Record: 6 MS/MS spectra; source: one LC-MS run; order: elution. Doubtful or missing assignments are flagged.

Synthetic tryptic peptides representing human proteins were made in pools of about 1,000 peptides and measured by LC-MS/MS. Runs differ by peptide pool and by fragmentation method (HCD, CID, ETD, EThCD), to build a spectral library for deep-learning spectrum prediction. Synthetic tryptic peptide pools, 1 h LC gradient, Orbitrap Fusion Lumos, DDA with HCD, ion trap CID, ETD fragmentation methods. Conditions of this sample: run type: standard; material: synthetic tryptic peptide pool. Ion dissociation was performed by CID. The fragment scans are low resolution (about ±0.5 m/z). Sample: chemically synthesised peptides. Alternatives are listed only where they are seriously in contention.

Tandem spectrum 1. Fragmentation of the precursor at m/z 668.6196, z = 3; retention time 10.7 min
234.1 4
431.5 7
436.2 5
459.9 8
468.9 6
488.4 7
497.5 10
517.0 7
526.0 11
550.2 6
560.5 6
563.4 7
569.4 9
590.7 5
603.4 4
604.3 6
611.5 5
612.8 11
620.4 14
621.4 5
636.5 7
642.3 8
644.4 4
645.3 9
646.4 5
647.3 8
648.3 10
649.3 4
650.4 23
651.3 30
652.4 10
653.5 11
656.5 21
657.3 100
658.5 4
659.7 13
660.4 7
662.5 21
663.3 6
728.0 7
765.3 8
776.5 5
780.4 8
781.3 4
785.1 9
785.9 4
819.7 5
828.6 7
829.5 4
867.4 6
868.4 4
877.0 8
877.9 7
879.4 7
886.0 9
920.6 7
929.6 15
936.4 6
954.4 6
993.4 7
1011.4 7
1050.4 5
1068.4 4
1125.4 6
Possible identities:
#1 KMSGGSTMSSGGGNTNNSN[+0.9840]SK | moderate
#2 KMSGGSTMSSGGGNTNN[+0.9840]SNSK | very weak
The site of the modification is ambiguous.
Identified fragments (best match): b20 2+ or y20-H2O 2+ (929.6), b14 2+ (620.4), y13 2+ (612.8), y11 2+ or b12-H2O 2+ (526.0), y10 2+ or b11-H2O 2+ (497.5), b19 2+ (886.0), b17 2+ (785.1), y12 2+ (569.4), b19-H2O 2+ (877.0), y7 (765.3), b8 (780.4), b18 2+ (828.6), b11 (1011.4), b13 2+ (563.4), y8 (879.4), b16 2+ (728.0), b10 (954.4), b9 (867.4), y5 (550.2), b13 (1125.4), y4 (436.2), y2 (234.1), b8 isotope (781.3), b9 isotope (868.4), b12 (1068.4)

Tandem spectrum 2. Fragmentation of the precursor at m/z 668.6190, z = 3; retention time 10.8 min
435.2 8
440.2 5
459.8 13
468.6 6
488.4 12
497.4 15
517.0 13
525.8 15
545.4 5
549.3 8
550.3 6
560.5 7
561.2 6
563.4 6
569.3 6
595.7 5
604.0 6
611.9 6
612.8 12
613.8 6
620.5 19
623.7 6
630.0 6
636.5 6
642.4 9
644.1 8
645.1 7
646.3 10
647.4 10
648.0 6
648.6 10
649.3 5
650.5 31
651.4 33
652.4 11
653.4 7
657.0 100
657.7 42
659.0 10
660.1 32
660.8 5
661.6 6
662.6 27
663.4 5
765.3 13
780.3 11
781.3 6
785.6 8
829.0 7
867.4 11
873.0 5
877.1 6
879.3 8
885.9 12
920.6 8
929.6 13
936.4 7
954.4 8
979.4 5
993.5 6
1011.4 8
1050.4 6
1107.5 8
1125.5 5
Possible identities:
#1 KMSGGSTMSSGGGNTNN[+0.9840]SNSK | weak
#2 KMSGGSTMSSGGGNTN[+0.9840]NSNSK | weak
#3 KMSGGSTMSSGGGN[+0.9840]TNNSNSK | very weak
The site of the modification is ambiguous.
Identified fragments (best match): b14 2+ (620.5), y10 2+ or b11-H2O 2+ (497.4), y11 2+ or b12-H2O 2+ (525.8), y7 (765.3), b20 2+ or y20-H2O 2+ (929.6), y10-H2O 2+ (488.4), y13 2+ (612.8), b19 2+ (885.9), b9 (867.4), b8 (780.3), y6-H2O (646.3), b17 2+ (785.6), b13-H2O (1107.5), b11 (1011.4), b10 (954.4), y4 (435.2), y8 (879.3), b18 2+ (829.0), b8 isotope (781.3), b13 2+ (563.4), y12 2+ (569.3), b7 (649.3), y19 2+ (873.0), b13 (1125.5)

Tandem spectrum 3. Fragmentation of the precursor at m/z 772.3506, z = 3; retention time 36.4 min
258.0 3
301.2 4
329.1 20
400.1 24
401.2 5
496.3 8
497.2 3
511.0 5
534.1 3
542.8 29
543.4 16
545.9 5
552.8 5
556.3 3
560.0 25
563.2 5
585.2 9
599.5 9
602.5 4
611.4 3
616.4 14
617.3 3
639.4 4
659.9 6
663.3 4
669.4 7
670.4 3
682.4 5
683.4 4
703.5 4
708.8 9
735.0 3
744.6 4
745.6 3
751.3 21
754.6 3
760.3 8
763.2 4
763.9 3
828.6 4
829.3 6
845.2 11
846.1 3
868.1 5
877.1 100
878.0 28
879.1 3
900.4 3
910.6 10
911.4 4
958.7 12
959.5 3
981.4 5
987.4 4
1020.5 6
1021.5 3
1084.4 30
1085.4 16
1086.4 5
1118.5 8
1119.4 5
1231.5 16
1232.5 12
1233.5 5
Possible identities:
#1 C[+39.9949]NAAYPHLAHLPSAM[+15.9949]ADSSFR | strong
Modified residues: cyclised carbamidomethylation on C1 and oxidation on M15
Mass error: +1.7 ppm
Intensity explained: 67%
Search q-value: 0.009
Identified fragments: y16 2+ (877.1), y10 (1084.4), y10 2+ (542.8), b10 2+ (560.0), b4 (400.1), b3 (329.1), y10 isotope (1085.4), b11 (1231.5), b11 2+ (616.4), b11 isotope (1232.5), y17 2+ (958.7), b17 2+ (910.6), y11 2+ (599.5), b13 2+ (708.8), y16 3+ (585.2), y4 (496.3), b10 (1118.5), y7 (829.3), y6 (682.4), b5 (563.2), b10 isotope (1119.4), b4 isotope (401.2), b9 (981.4), y15 2+ (828.6), y13 2+ (703.5), y9 (987.4), b2 (258.0), y5 (611.4), y4 isotope (497.2), y8 (900.4)

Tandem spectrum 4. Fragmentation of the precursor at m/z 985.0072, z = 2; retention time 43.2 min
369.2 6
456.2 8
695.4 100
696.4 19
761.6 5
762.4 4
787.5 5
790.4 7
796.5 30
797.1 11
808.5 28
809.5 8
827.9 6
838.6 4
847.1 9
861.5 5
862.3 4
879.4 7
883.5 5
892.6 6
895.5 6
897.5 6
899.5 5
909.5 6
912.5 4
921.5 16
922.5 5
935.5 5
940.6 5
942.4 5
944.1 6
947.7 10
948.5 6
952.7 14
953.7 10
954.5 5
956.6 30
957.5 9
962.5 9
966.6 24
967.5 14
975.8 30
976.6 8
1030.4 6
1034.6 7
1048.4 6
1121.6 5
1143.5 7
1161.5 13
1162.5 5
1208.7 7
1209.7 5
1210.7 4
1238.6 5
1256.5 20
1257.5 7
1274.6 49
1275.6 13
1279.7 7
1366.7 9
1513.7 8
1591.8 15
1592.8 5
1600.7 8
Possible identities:
#1 M[+15.9949]ETPGASASSLLLPAASRPP | very strong
Modified residues: oxidation on M1
Mass error: +0.6 ppm
Intensity explained: 64%
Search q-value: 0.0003
Identified fragments: y7 (695.4), b13 (1274.6), precursor-H2O 2+ (975.8), y17 2+ (796.5), y8 (808.5), b13-H2O (1256.5), y7 isotope (696.4), y9 (921.5), y17 (1591.8), b12 (1161.5), b13 isotope (1275.6), y18 2+ (847.1), y14 (1366.7), y4 (456.2), b17 (1600.7), b16 (1513.7), y8 isotope (809.5), b12-H2O (1143.5), y12 (1208.7), y13 (1279.7), b13-H2O isotope (1257.5), y8-H2O (790.4), y10 (1034.6), y3 (369.2), b11 (1048.4), b11-H2O (1030.4), y11 (1121.6), b12 isotope (1162.5), y9 isotope (922.5), y17 isotope (1592.8), y12 isotope (1209.7)

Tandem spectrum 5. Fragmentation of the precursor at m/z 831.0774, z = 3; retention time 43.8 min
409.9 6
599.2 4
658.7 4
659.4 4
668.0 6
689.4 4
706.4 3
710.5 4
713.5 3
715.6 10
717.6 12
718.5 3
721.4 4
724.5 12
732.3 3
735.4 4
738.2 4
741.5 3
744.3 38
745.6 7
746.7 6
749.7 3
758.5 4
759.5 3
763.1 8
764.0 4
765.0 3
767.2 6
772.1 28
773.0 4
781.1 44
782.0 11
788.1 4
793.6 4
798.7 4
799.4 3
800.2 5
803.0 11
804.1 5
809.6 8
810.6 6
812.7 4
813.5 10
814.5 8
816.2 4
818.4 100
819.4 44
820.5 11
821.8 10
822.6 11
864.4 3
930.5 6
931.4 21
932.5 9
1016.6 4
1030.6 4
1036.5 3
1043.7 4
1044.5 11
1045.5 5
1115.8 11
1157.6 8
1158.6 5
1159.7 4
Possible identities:
#1 SSEQN[+0.9840]GMEQKTIILIPSDLAC[+57.0215]R | moderate
Identified fragments: y7 (818.4), y7 isotope (819.4), b14 2+ (781.1), b14-H2O 2+ (772.1), y8 (931.4), b13 2+ (724.5), y9 (1044.5), b13-H2O 2+ (715.6), y8 isotope (932.5), y10 (1157.6), b12 2+ (668.0), y10 isotope (1158.6), y9 isotope (1045.5), y18 2+ (1030.6), b7 (735.4), y6 (721.4), b8 (864.4)

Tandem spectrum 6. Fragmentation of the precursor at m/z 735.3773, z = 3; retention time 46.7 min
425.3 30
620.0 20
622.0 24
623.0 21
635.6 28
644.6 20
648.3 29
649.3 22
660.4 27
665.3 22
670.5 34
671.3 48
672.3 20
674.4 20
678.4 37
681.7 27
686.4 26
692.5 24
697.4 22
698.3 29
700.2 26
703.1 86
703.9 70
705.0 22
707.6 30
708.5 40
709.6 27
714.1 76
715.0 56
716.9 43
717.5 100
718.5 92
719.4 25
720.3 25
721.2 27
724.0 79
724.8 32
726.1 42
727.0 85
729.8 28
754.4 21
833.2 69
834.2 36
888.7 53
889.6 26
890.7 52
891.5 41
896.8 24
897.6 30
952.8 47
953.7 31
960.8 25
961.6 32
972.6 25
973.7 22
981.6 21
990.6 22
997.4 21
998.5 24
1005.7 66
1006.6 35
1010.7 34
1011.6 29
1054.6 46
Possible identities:
#1 PSVQQGLQQSFLHTLDSYR | strong
Modified residues: none
Mass error: +3.6 ppm
Intensity explained: 16%
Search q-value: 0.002
Identified fragments: y18 3+ (703.1), y14 2+ or b15 2+ (833.2), b16 2+ (890.7), b13 2+ (726.1), y17 2+ (1010.7), y3 (425.3), b7-H2O (692.5), y6 (754.4), y10 2+ (620.0)